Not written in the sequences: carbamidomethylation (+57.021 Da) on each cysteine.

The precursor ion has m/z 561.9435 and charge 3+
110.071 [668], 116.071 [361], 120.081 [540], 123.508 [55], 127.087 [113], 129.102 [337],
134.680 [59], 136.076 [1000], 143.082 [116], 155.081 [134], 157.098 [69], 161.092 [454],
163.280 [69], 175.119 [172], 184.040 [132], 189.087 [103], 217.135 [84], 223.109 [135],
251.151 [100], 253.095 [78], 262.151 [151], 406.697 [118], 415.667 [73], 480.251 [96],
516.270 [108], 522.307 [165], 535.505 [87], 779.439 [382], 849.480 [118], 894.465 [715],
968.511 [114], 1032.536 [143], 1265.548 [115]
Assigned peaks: {"y1": 175.119, "y2": 262.151, "y4": 522.307, "y7": 779.439, "y8": 894.465, "y9++": 516.270, "b2": 189.087, "a2": 161.092, "int(GP-CO)": 127.087, "int(GP)": 155.081, "int(HD)": 253.095, "Imm-H": 110.071, "Imm-F": 120.081, "Imm-Y": 136.076}
Possible sequences:
1. TSYGPFHDSGIFISR - firm
Modifications: none | Elemental formula: C77H110N20O23 | Calculated mass: 1682.8053 Da | Matched intensity: 67% | Bonds covered: 7 of 14 | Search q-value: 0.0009 | From protein: Uncharacterized protein (HMPREF9195_00920, A0AA87NTH5) | Residues: 193-207

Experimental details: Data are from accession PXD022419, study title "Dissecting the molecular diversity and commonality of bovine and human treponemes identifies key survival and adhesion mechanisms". Experimental condition: material: cell pellet. Proteolysis was carried out with trypsin. Instrument for these spectra: Q Exactive.